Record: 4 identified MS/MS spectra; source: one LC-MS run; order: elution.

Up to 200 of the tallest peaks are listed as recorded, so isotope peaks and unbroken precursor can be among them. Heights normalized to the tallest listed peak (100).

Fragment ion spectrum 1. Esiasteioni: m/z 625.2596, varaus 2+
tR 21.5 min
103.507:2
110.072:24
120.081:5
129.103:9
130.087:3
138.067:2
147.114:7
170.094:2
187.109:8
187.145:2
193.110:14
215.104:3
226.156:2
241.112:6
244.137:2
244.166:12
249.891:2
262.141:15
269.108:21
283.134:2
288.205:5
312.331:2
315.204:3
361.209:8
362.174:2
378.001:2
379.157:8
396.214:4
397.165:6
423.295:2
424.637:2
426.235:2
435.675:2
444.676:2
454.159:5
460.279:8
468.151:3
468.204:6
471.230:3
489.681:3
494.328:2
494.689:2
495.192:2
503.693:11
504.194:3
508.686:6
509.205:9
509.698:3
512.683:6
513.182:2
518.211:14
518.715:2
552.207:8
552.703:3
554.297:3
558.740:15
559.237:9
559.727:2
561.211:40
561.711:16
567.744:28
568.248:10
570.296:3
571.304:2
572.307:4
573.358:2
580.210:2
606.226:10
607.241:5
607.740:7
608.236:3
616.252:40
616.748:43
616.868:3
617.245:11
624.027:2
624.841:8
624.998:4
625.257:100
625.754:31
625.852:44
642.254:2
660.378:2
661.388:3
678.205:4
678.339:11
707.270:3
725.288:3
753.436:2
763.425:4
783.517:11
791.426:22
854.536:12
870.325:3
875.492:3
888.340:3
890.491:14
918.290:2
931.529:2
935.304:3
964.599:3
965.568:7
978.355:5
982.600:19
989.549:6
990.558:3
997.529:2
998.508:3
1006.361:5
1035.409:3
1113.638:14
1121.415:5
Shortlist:
1) DVFYDEQAPK with a calcium ion in place of two protons (+37.947 Da); the site is not settled (strong, 90%)
From protein: OmpA family protein (DVU_1422, Q72C62)
Protein positions: 230-239
Peak annotations: imm(F) 120.081, y1-H2O 129.103, y1-NH3 130.087, y1 147.114, a2 187.109, b2 215.104, y2-H2O 226.156, y2 244.166, y3 315.204, b3 362.174, y4-NH3 426.235, y7-H2O^2 435.675, y7^2 444.676, y8-H2O^2 509.205, y8-NH3^2 509.698, y8^2 518.211, y8^2+i 518.715, y5-H2O 554.297, y9-H2O^2 558.740, y9-H2O^2+i 559.237, y9^2 567.744, y9^2+i 568.248, y5 572.307, precursor-H2O^2 616.252, precursor-NH3^2 616.748, precursor-NH3^2+i 617.245, precursor^2 625.257, precursor^2+i 625.754, b5 678.205, y6-H2O 707.270, y6 725.288, y7-H2O 870.325, y7 888.340, b7-NH3 918.290, b7 935.304, a8 978.355, b8 1006.361, y8 1035.409

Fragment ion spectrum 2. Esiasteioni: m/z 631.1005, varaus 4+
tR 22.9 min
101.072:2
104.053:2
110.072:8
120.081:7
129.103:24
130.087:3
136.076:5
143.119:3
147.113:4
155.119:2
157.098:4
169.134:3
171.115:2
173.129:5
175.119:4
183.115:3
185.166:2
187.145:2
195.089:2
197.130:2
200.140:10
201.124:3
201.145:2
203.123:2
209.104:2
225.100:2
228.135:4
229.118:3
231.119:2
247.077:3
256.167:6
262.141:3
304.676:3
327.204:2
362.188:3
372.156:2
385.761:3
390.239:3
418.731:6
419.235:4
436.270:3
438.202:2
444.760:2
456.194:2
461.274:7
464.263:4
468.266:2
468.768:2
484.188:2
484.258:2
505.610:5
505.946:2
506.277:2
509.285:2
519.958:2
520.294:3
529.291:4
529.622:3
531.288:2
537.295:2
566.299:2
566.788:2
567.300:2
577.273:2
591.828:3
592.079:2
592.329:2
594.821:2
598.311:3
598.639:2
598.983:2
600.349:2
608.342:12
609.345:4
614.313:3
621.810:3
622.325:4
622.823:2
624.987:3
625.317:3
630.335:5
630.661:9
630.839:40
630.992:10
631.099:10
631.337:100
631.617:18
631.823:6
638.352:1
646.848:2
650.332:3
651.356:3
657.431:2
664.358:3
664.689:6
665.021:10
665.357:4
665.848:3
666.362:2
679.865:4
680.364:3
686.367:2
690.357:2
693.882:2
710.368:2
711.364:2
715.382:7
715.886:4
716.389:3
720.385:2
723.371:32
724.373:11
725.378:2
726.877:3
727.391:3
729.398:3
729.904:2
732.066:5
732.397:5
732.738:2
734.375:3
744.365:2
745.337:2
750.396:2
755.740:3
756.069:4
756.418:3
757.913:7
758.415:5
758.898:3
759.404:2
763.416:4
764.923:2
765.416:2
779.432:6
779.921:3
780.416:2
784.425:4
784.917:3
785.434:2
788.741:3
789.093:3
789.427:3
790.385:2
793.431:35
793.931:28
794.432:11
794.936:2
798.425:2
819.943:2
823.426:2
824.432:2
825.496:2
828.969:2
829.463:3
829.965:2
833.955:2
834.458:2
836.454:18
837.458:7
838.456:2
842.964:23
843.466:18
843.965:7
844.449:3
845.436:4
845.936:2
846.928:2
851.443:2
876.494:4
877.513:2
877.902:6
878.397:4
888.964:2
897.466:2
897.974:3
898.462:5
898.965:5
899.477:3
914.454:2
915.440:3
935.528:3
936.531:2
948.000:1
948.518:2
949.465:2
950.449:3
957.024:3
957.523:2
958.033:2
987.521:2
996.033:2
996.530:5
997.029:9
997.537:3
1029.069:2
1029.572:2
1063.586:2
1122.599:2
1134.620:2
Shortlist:
1) GVVAHGELLKSHSAAGAVIDFAKDK isolated at M+1 (very strong, 99%)
Mods: none
Calculated monoisotopic mass: 2519.3496 Da
From protein: Universal stress protein family (DVU_2100, Q72A97)
Protein positions: 75-99
Peak annotations: imm(H) 110.072, imm(F) 120.081, a2 129.103, y1-NH3 130.087, internal VA-CO 143.119, y1 147.113, b2 157.098, internal VA 171.115, internal HG 195.089, internal AK 200.140, internal ID-CO 201.124, internal AK+i 201.145, internal AH 209.104, internal SH 225.100, internal GAV 228.135, internal ID 229.118, b3 256.167, y2 262.141, y5^2 304.676, b4 327.204, y6^2 362.188, y3 390.239, y7^2 418.731, y7^2+i 419.235, a5 436.270, y4 461.274, b5 464.263, y8^2 468.266, y8^2+i 468.768, b16^3 505.610, b16^3+i 505.946, b16^3+2i 506.277, b17^3 529.291, b17^3+i 529.622, y23^4 591.828, y23^4+i 592.079, y23^4+2i 592.329, y12-NH3^2 594.821, y5 608.342, y5+i 609.345, b20^3 638.352, y13^2 646.848, b7 650.332, y20^3 686.367, b14^2 693.882, y14^2 715.382, y14^2+i 715.886, y14^2+2i 716.389, b15-H2O^2 720.385, y6 723.371, y6+i 724.373, y6+2i 725.378, b15^2 729.398, b15^2+i 729.904, y21^3 732.066, y21^3+i 732.397, y21^3+2i 732.738, y22^3 755.740, y22^3+i 756.069, b16^2 757.913, b16^2+i 758.415, y15^2 758.898, y15^2+i 759.404, b8 763.416, b17-H2O^2 784.425, b17-NH3^2 784.917, b17^2 793.431, b17^2+i 793.931, b17^2+2i 794.432, b17^2+3i 794.936, b18-H2O^2 833.955, b18-H2O^2+i 834.458, y7 836.454, y7+i 837.458, y7+2i 838.456, b18^2 842.964, b18^2+i 843.466, b18^2+2i 843.965, b9 876.494, y8 935.528, y8+i 936.531, b20-NH3^2 948.518, b20^2 957.024, b20^2+i 957.523, y20^2 1029.069, y20^2+i 1029.572, y10 1063.586, y11 1134.620

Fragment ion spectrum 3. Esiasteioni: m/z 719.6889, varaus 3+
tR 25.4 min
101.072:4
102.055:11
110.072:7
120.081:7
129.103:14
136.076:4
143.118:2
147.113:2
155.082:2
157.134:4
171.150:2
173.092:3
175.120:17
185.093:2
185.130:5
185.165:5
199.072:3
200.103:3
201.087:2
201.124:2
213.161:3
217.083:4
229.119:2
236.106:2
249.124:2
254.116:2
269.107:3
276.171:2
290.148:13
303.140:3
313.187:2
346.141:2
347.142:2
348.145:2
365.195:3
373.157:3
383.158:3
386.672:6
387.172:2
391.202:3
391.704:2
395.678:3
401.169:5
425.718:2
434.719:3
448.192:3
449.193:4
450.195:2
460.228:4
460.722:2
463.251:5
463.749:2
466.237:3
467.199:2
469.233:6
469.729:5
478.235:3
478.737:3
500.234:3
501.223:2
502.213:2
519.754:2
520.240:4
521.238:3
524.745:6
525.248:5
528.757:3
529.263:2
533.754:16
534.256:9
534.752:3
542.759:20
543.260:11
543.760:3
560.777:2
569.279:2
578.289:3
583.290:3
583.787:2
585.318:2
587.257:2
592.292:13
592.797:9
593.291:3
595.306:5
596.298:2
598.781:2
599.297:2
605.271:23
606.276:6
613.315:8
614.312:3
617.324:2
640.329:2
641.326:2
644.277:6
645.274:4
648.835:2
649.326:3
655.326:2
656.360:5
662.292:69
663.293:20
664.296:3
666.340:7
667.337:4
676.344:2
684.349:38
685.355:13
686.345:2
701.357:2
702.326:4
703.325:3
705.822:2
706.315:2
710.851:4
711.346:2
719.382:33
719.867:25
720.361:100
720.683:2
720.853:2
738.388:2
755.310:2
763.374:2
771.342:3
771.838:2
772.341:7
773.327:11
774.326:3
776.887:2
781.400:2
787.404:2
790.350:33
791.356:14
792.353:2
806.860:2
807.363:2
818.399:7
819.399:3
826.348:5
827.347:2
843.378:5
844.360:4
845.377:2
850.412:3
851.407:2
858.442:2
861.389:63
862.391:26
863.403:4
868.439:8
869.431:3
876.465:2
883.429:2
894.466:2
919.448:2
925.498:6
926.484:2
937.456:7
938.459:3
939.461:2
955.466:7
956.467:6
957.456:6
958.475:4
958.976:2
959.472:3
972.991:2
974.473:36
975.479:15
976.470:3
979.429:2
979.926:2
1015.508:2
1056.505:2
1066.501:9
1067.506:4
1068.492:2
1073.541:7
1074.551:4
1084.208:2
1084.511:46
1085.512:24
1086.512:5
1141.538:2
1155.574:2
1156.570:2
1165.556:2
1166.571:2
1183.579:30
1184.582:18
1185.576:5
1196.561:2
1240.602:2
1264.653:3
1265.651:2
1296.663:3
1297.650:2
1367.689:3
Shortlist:
1) GGLHTFAPSSEVIAQGPW[Dioxidation]DR (strong, 90%)
Mods: dioxidation on W18
Calculated monoisotopic mass: 2156.0287 Da
Precursor mass error: +7.5 ppm
From protein: OmpA family protein (DVU_1422, Q72C62)
Protein positions: 93-112
Peak annotations: imm(Q) 101.072, imm(E) 102.055, imm(H) 110.072, imm(F) 120.081, internal GP 155.082, internal IA-CO 157.134, y1 175.120, internal PS 185.093, internal IA 185.130, internal VI-CO 185.165, internal SE-H2O 199.072, internal AQ 200.103, internal EV-CO 201.124, internal VI 213.161, internal SE 217.083, internal EV 229.119, internal TF 249.124, y2 290.148, y4^2 303.140, internal IAQ 313.187, b4 365.195, y6-H2O^2 386.672, y6-H2O^2+i 387.172, b8^2 391.202, b8^2+i 391.704, y6^2 395.678, internal PSSE 401.169, b9-H2O^2 425.718, b9^2 434.719, b10-H2O^2 469.233, b10^2 478.235, b10^2+i 478.737, internal PSSEV 500.234, y9-NH3^2 528.757, y9-NH3^2+i 529.263, b11-H2O^2 533.754, b11-H2O^2+i 534.256, b11^2 542.759, b11^2+i 543.260, b11^2+2i 543.760, b12-H2O^2 583.290, b12-H2O^2+i 583.787, a6 585.318, y4-H2O 587.257, b12^2 592.292, b12^2+i 592.797, b6-H2O 595.306, y4 605.271, y4+i 606.276, b6 613.315, b6+i 614.312, y5-H2O 644.277, b13^2 648.835, y5 662.292, y5+i 663.293, y5+2i 664.296, b7-H2O 666.340, b7-H2O+i 667.337, b7 684.349, b7+i 685.355, y6-H2O 772.341, y6-NH3 773.327, y6-NH3+i 774.326, b16^2 776.887, b8 781.400, y6 790.350, y6+i 791.356, y6+2i 792.353, y7-H2O 843.378, y7-NH3 844.360, y7 861.389, y7+i 862.391, b9 868.439, b10-H2O 937.456, b10-H2O+i 938.459, b10-H2O+2i 939.461, b10 955.466, b10+i 956.467, y8 974.473, y8+i 975.479, b11-H2O 1066.501, b11-H2O+i 1067.506, y9 1073.541, y9+i 1074.551, b11 1084.511, b11+i 1085.512, b11+2i 1086.512, b12 1183.579, b12+i 1184.582, b12+2i 1185.576, b13 1296.663, b14 1367.689

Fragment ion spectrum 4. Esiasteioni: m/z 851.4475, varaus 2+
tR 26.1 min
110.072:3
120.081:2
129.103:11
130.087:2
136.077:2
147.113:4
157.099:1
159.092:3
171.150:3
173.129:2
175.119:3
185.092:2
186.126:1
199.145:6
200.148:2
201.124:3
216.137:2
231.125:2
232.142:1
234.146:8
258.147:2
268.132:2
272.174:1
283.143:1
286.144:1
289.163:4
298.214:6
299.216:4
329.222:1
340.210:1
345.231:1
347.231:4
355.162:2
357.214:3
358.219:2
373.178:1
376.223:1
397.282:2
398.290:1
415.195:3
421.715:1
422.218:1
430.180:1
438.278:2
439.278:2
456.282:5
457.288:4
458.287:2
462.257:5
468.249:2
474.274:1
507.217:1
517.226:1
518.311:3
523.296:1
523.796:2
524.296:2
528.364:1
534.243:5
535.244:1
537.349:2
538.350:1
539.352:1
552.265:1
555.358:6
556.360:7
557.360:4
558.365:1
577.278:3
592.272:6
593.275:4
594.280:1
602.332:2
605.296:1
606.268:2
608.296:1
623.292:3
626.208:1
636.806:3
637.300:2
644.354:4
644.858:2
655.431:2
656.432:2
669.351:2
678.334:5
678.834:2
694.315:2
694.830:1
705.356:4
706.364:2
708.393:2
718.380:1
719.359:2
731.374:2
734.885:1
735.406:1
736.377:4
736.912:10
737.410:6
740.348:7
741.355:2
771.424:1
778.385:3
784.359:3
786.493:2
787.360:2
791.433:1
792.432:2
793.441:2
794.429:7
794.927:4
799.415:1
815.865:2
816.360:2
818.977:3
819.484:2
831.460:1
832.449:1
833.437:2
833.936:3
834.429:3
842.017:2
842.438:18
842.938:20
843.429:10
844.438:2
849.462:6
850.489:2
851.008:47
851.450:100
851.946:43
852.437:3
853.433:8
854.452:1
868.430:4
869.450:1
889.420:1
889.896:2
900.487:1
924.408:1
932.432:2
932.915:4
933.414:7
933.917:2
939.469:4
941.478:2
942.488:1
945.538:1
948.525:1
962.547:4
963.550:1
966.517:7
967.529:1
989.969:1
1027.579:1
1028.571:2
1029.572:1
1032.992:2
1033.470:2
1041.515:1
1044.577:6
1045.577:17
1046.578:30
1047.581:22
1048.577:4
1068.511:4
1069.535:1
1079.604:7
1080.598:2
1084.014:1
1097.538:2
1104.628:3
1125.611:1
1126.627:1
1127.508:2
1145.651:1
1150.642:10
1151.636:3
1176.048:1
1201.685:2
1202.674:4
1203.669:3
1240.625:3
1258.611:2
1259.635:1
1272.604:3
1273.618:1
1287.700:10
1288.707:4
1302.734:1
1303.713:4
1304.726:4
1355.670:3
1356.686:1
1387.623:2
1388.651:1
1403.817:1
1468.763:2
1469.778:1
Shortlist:
1) NN[Deamidated]GKHALIIYDDLSK (strong, 95%)
Mods: deamidation on N2
Calculated monoisotopic mass: 1700.8733 Da
Precursor mass error: +4.2 ppm
From protein: ATP synthase subunit alpha (atpA, Q72E02)
Protein positions: 251-265
Peak annotations: imm(H) 110.072, y1-H2O 129.103, y1-NH3 130.087, imm(Y) 136.077, y1 147.113, y2-H2O 216.137, y2 234.146, internal ALI 298.214, y3-H2O 329.222, y3 347.231, b4 415.195, y4 462.257, b5-H2O 534.243, b5-H2O+i 535.244, b6-NH3 606.268, b6 623.292, y11^2 644.354, y11^2+i 644.858, b12^2 678.334, b12^2+i 678.834, b13^2 734.885, b7 736.377, y13^2 736.912, y13^2+i 737.410, y6 740.348, y6+i 741.355, y14^2 794.429, y14^2+i 794.927, precursor-H2O^2 842.438, precursor-H2O^2+i 842.938, b8 849.462, precursor^2 851.450, precursor^2+i 851.946, y7 853.433, b9 962.547, b9+i 963.550, y8 966.517, y9 1079.604, y9+i 1080.598, b10 1125.611, y10 1150.642, y10+i 1151.636, y11 1287.700, y11+i 1288.707, b12 1355.670

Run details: The study's record names Nitratidesulfovibrio vulgaris str. Hildenborough and Methanococcus maripaludis S2. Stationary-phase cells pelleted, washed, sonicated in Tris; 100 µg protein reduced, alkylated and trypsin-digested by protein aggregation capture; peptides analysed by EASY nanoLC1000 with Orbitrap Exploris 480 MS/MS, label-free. Sample details: material: whole cells; medium: CCMA medium, anaerobic, 37 °C; time: stationary phase. enzyme=trypsin. Recorded with HCD fragmentation (instrument: Orbitrap Exploris 480).